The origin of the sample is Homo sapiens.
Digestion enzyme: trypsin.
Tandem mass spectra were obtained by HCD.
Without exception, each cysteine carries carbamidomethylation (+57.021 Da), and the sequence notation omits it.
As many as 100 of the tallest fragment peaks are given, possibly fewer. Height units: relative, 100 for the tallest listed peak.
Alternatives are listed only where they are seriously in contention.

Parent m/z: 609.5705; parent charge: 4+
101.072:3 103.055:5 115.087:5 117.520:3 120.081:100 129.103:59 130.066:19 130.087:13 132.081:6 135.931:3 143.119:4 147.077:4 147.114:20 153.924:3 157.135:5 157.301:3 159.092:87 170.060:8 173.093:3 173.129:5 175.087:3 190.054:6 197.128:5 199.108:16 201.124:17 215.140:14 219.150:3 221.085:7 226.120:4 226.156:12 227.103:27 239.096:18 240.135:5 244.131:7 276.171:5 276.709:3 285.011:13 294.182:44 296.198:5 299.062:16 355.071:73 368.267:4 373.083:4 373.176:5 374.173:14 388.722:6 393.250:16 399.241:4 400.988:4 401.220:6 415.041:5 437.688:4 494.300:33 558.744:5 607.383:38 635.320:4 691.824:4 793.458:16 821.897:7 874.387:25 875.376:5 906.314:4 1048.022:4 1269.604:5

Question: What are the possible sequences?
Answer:
  KDEEKEDPKGIPEFWLTVFK (confidence 99%)

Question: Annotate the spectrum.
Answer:
147.11: y1
294.18: y2
393.25: y3
197.13: y3^2
494.30: y4
607.38: y5
793.46: y6
244.13: b2
373.18: b3
874.39: b7
437.69: b7^2
635.32: b11^2
821.90: b14^2
129.10: y1-H2O
130.09: y1-NH3
276.17: y2-H2O
388.72: y6-NH3^2
226.12: b2-H2O
227.10: b2-NH3
173.13: internal TV-CO
201.12: internal TV
215.14: internal LT
226.16: internal PK
374.17: internal PEF
401.22: internal WLT
120.08: imm(F)
159.09: imm(W)